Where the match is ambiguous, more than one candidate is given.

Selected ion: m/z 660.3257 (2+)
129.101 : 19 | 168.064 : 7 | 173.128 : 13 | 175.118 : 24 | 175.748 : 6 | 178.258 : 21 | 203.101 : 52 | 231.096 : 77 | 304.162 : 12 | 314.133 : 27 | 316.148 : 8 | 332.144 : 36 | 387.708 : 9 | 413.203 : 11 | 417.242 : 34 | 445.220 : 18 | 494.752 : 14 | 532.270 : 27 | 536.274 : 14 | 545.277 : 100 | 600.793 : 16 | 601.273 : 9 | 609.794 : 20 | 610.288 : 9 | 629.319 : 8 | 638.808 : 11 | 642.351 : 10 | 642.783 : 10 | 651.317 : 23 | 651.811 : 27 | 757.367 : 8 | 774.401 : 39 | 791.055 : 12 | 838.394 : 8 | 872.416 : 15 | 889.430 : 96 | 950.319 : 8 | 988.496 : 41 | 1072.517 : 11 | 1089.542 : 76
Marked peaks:
175.118,y1 +R
304.162,y2 +E
417.242,y3 +I
532.270,y4 +D
774.401,y6 +NK
387.708,y6²⁺
889.430,y7 +D
445.220,y7²⁺
988.496,y8 +V
494.752,y8²⁺
1089.542,y9 +T
545.277,y9²⁺
609.794,y10²⁺ +E
231.096,b2 +TE
332.144,b3 +T
642.351,y5-H2O
757.367,y6-NH3
872.416,y7-NH3
1072.517,y9-NH3
536.274,y9-H2O²⁺
600.793,y10-H2O²⁺
601.273,y10-NH3²⁺
314.133,b3-H2O
413.203,b4-H2O
203.101,a2
651.317,parent-H2O²⁺
651.811,parent-NH3²⁺
316.148,internal-TVD
Possible identities:
1. TETVDNKDIER (99%)
Formula: C53H90N16O23; Calculated mass: 1318.6365 Da; Precursor mass error: +0.3 ppm; Explained intensity: 87%; Observed mass: 1318.637 Da

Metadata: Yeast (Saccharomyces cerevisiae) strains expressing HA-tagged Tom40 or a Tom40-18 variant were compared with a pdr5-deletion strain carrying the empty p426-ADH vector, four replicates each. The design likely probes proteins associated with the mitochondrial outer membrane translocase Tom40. Sample conditions: organism: Saccharomyces cerevisiae. Digested with trypsin. These are HCD spectra.